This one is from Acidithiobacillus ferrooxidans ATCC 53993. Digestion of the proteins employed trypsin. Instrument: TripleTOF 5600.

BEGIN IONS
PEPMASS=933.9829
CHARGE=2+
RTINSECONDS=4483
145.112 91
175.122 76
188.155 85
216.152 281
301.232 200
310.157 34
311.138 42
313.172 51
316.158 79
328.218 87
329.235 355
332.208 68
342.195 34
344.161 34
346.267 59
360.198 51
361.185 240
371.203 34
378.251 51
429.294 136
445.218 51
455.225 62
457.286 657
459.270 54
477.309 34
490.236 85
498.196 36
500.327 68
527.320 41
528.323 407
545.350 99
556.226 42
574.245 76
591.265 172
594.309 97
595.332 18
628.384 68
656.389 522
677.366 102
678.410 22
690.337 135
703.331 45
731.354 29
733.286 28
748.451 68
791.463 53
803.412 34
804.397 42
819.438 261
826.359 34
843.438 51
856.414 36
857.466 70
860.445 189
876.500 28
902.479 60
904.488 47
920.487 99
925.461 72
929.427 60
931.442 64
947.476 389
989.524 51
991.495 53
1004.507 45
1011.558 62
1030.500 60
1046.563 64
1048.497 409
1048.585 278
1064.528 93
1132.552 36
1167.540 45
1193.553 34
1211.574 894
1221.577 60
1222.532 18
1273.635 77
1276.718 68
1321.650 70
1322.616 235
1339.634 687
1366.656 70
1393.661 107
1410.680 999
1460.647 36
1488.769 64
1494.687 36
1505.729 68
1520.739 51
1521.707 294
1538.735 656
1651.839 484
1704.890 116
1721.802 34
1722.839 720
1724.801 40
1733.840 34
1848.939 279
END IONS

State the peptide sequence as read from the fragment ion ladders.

The precursor, m/z 933.9829 with charge state 2+, has neutral mass 1865.951 Da.

Beginning at water plus a proton (19.018), read the y ions from the C-terminus:
y1 175.122: +156.104 = R
y(n) 361.185: +186.063 = possibly W, or A + D, or E + G
y(n) 591.265: +230.080 = possibly E + T
y(n) 690.337: +99.072 = V
y(n) 803.412: +113.075 = L/I
y(n) 860.445: +57.033 = G
y(n) 947.476: +87.031 = S
y(n) 1211.574: +264.098 = possibly T + Y
y(n) 1339.634: +128.060 = Q
y(n) 1410.680: +71.046 = A
y(n) 1538.735: +128.055 = Q
y(n) 1651.839: +113.104 = L/I
From the last y ion to the intact peptide (MH+): 215.12 = A with the terminal +144.10

b-ion ladder, read starting at the N-terminus, from a single proton (1.007):
b2 329.235: +328.228 = possibly A + L/I, after taking off the terminal +144.10
b3 457.286: +128.051 = Q
b4 528.323: +71.037 = A
b5 656.389: +128.066 = Q
b6 819.438: +163.049 = Y
b7 920.487: +101.049 = T
b9 1064.528: +144.041 = possibly G + S

Partial sequence: (itraq4)-ALQAQYTSGLV{230.080}{186.063}R. I and L are not distinguished.

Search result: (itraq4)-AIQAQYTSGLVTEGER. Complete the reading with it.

TE accounts for the 230.080 gap (calc. 230.090).
GE accounts for the 186.063 gap (calc. 186.064).
The peptide's calculated mass is 1865.960 Da.

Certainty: 99%
Fragment matches: 175.122: y1, 188.155: a1, 301.232: a2, 329.235: b2, 344.161: y3-NH3, 361.185: y3, 429.294: a3, 457.286: b3, 500.327: a4, 528.323: b4, 574.245: y5-NH3, 591.265: y5, 628.384: a5, 656.389: b5, 690.337: y6, 803.412: y7, 819.438: b6, 860.445: y8, 902.479: b7-H2O, 920.487: b7, 925.461: p-NH3++, 947.476: y9, 989.524: b8-H2O, 1030.500: y10-H2O, 1064.528: b9, 1193.553: y11-H2O, 1211.574: y11, 1276.718: b11, 1321.650: y12-H2O, 1322.616: y12-NH3, 1339.634: y12, 1393.661: y13-NH3, 1410.680: y13, 1488.769: b13-H2O, 1520.739: y14-H2O, 1521.707: y14-NH3, 1538.735: y14, 1651.839: y15